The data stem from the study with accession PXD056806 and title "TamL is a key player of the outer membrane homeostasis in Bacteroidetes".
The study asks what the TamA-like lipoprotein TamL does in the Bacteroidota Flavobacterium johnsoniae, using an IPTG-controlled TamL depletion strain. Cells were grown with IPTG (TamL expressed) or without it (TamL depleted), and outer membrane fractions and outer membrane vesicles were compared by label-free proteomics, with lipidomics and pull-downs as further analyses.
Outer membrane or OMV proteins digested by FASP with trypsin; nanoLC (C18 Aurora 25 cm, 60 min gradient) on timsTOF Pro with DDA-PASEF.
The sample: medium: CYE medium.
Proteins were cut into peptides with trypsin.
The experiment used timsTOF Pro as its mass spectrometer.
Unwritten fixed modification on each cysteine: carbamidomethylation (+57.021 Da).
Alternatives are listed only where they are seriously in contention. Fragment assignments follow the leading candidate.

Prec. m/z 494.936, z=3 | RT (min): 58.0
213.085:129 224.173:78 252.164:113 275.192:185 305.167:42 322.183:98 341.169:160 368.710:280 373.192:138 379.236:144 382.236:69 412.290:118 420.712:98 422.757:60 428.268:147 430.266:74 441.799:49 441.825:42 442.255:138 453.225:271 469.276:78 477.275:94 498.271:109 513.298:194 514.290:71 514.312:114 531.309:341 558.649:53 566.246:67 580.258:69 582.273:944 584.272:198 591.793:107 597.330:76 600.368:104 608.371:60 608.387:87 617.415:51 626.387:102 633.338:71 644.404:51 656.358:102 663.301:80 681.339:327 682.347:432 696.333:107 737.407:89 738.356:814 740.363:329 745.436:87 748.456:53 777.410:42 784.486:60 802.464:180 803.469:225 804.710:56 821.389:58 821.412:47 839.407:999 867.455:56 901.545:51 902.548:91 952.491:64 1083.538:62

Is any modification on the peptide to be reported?
No, nothing to report.

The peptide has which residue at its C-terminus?
The residue is arginine (R).

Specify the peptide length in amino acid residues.
Length: 13 residues.

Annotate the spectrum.
224.17 (b2-18) | 322.18 (y2) | 341.17 (y5^2+) | 430.27 (b4) | 453.23 (y3) | 513.30 (b5-18) | 514.29 (b5-17) | 531.31 (b5) | 582.27 (y4) | 626.39 (b6-18) | 644.40 (b6) | 681.34 (y5) | 738.36 (y6) | 745.44 (b7) | 802.46 (b8) | 821.39 (y7-18) | 839.41 (y7) | 901.55 (b9) | 952.49 (y8)

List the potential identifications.
KLTSTITGVEMFR (prob. 0.99)

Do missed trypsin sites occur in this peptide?
It contains 1, located after K1.

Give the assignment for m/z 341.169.
The peak at m/z 341.169 belongs to y5^2+, i.e. the last 5 residues (VEMFR), charge 2+.

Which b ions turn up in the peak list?
b4, b5, b6, b7, b8 and b9.

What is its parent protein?
Elongation factor Tu (tuf, A5FIJ9), residues 252 to 264.